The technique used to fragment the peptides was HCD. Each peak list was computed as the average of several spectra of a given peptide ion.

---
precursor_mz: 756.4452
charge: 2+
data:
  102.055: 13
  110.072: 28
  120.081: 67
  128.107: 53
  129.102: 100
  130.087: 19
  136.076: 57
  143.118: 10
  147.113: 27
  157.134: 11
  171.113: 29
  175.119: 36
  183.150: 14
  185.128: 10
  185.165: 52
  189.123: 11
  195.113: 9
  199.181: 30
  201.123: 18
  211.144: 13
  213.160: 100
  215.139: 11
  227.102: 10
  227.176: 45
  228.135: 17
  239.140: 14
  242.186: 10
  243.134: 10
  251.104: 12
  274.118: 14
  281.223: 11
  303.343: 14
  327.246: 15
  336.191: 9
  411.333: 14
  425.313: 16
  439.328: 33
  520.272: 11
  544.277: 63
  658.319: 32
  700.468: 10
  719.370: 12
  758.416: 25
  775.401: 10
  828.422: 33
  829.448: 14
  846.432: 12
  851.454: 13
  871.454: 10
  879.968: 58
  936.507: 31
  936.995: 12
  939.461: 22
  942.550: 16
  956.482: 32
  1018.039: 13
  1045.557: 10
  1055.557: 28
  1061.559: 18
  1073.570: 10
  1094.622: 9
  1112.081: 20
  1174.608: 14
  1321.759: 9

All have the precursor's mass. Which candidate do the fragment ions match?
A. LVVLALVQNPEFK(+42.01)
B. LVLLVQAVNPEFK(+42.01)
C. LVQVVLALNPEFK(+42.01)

LVLLVQAVNPEFK(+42.01), listed as B. Matched b and y fragment ions: 5 for A, 7 for B and 3 for C.

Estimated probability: 99%
Fragment assignments:
213.160  b2
120.081  Imm-F
544.277  y4-H2O
185.165  a2
439.328  b4
828.422  y7-H2O
658.319  y5-H2O
956.482  y8-H2O
171.113  y1-H2O
1055.557  y9-H2O
425.313  internal VLLV
411.333  a4
102.055  Imm-E
846.432  y7
189.123  y1
775.401  y6
1073.570  y9
143.118  Imm-K(ac)
336.191  y2